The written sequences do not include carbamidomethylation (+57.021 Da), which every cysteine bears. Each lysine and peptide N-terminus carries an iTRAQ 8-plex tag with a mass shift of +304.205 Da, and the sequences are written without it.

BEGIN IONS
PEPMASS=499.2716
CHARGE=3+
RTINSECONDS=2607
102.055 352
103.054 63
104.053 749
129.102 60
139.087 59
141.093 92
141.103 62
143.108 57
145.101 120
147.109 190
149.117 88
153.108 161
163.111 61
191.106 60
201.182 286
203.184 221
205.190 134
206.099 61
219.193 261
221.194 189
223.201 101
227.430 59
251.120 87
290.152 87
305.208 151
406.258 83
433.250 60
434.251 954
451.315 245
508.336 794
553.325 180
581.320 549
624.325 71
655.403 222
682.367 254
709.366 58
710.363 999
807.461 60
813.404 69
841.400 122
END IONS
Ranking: {"EFEMFGK": 0.99}
Mods: only the fixed ones
Theoretical neutral mass: 1494.8002 Da
Precursor mass error: -4.8 ppm
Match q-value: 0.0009
Observed mass: 1494.793 Da
Fragment matches: 102.055 [imm E], 104.053 [imm M], 305.208 [tag ion], 406.258 [a1], 434.251 [b1], 451.315 [y1], 508.336 [y2], 553.325 [a2], 581.320 [b2], 655.403 [y3], 682.367 [a3], 710.363 [b3], 813.404 [a4], 841.400 [b4]

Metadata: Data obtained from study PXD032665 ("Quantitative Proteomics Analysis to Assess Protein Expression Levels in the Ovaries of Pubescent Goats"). Sampled organism(s): Capra hircus. The sample: strain: Anhui white goat; material: ovary; itraq mix: prepubertal and pubertal ovaries. The digesting enzyme was trypsin. MS instrument: Q Exactive HF.